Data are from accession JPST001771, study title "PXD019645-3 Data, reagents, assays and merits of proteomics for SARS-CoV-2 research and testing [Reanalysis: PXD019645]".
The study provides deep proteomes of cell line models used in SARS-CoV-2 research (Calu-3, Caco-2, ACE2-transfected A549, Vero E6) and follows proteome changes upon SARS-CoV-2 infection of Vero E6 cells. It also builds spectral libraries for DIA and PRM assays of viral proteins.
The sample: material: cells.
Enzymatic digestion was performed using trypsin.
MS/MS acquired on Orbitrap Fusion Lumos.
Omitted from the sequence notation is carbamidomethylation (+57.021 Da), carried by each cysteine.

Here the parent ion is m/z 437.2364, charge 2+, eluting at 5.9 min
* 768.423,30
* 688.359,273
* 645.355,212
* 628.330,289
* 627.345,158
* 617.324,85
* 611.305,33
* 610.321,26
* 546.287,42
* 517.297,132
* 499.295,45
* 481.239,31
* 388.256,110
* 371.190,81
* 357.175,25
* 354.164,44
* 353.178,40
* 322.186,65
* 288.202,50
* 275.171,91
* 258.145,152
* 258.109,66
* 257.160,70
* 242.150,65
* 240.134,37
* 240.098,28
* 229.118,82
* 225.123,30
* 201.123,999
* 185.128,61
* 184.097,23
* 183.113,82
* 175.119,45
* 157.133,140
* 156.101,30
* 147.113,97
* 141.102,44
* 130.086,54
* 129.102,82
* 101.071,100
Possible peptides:
#1 DLQELQK (99%)
Mass error: -2.4 ppm
Intensity explained: 71%
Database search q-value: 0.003
Observed mass: 872.458 Da
Residues the ladder does not order: D1-L2
What each peak is:
* 768.423,30 <unassigned>
* 688.359,273 <unassigned>
* 645.355,212 <y5>
* 628.330,289 <y5-NH3>
* 627.345,158 <y5-H2O>
* 617.324,85 <unassigned>
* 611.305,33 <unassigned>
* 610.321,26 <unassigned>
* 546.287,42 <unassigned>
* 517.297,132 <y4>
* 499.295,45 <unassigned>
* 481.239,31 <unassigned>
* 388.256,110 <y3>
* 371.190,81 <int. LQE>
* 357.175,25 <b3>
* 354.164,44 <unassigned>
* 353.178,40 <int. LQE-H2O>
* 322.186,65 <unassigned>
* 288.202,50 <unassigned>
* 275.171,91 <y2>
* 258.145,152 <y2-NH3>
* 258.109,66 <int. QE>
* 257.160,70 <y2-H2O>
* 242.150,65 <int. LQ>
* 240.134,37 <unassigned>
* 240.098,28 <int. QE-H2O>
* 229.118,82 <b2>
* 225.123,30 <unassigned>
* 201.123,999 <a2>
* 185.128,61 <unassigned>
* 184.097,23 <unassigned>
* 183.113,82 <unassigned>
* 175.119,45 <unassigned>
* 157.133,140 <unassigned>
* 156.101,30 <unassigned>
* 147.113,97 <y1>
* 141.102,44 <unassigned>
* 130.086,54 <y1-NH3>
* 129.102,82 <y1-H2O>
* 101.071,100 <Imm-Q>